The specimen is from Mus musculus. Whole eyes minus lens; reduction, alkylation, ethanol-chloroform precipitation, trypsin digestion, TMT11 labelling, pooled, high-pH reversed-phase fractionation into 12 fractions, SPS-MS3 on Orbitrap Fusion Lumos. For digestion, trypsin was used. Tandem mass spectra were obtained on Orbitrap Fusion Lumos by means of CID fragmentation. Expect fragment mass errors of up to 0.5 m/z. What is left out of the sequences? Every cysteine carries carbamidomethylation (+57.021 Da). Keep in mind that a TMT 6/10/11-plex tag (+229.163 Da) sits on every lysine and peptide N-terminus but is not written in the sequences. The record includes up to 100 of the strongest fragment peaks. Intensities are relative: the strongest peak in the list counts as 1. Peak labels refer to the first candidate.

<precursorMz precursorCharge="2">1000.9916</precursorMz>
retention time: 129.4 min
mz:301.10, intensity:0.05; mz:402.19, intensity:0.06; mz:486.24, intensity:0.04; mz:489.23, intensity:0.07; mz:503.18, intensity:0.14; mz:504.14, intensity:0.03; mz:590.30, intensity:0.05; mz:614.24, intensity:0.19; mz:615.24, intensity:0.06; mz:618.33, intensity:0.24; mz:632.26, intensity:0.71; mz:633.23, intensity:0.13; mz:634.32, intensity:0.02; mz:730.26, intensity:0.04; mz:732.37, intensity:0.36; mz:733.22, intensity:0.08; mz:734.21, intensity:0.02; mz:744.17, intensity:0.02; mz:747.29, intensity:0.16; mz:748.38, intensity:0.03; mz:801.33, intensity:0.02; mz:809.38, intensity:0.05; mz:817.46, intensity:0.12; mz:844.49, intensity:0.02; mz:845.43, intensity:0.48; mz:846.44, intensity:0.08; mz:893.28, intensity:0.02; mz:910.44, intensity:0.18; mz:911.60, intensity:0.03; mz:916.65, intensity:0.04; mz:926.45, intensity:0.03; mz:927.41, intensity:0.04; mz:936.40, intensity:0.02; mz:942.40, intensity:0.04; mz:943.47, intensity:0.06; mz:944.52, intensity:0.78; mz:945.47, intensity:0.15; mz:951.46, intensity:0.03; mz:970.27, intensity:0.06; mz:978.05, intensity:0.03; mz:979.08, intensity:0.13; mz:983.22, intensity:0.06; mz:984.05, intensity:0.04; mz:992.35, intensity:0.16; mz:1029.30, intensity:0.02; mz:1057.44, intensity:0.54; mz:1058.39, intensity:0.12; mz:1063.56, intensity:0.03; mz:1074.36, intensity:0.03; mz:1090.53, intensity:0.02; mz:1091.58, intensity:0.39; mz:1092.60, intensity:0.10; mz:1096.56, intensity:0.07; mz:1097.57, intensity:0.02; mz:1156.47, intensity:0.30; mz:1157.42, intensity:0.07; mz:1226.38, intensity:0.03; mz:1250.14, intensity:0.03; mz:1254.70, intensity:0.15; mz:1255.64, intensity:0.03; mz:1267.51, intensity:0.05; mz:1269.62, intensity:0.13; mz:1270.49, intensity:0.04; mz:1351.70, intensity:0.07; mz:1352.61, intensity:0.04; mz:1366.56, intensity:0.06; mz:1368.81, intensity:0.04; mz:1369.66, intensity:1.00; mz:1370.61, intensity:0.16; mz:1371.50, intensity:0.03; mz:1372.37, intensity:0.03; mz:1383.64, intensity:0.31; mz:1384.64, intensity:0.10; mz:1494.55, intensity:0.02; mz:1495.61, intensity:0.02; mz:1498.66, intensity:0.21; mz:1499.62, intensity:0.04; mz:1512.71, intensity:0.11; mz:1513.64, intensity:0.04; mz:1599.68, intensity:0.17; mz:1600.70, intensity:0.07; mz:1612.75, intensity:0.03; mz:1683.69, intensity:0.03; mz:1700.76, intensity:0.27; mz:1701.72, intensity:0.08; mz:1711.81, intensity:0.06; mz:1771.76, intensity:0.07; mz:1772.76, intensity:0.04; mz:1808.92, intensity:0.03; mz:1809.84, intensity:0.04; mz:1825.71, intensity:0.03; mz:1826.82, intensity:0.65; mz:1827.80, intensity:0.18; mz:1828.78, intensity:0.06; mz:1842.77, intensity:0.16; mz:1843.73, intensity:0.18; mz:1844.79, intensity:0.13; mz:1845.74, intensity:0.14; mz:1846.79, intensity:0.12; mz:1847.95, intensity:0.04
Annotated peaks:
503.18: y4
632.26: y5 +E
747.29: y6 +D
910.44: y7 +Y
1057.44: y8 +F
1156.47: y9 +V
1269.62: y10 +L
1383.64: y11 +N
1512.71: y12 +E
1599.68: y13 +S
1700.76: y14 +T
301.10: b1 +A
402.19: b2 +T
489.23: b3 +S
618.33: b4 +E
732.37: b5 +N
845.43: b6 +L
944.52: b7 +V
1091.58: b8 +F
1254.70: b9 +Y
1369.66: b10 +D
1498.66: b11 +E
1612.75: b12 +N
1711.81: b13 +V
1826.82: b14 +D
486.24: y4-NH3
614.24: y5-H2O
730.26: y6-NH3
893.28: y7-NH3
1366.56: y11-NH3
1495.61: y12-NH3
1683.69: y14-NH3
926.45: b7-H2O
927.41: b7-NH3
1351.70: b10-H2O
1808.92: b14-H2O
1809.84: b14-NH3
590.30: a4
817.46: a6
1063.56: a8
504.14: y4 isotope
633.23: y5 isotope
733.22: b5 isotope
748.38: y6 isotope
846.44: b6 isotope
911.60: y7 isotope
945.47: b7 isotope
1058.39: y8 isotope
1092.60: b8 isotope
1157.42: y9 isotope
1255.64: b9 isotope
1270.49: y10 isotope
1370.61: b10 isotope
1384.64: y11 isotope
1499.62: b11 isotope
1513.64: y12 isotope
1600.70: y13 isotope
1701.72: y14 isotope
1827.80: b14 isotope
Assignment: ATSENLVFYDENVDR (99%)
PTMs: only the fixed ones; Cleavages seen: 14 of 14; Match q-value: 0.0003; Observed mass: 1999.969 Da; Residues whose order the peaks leave open: none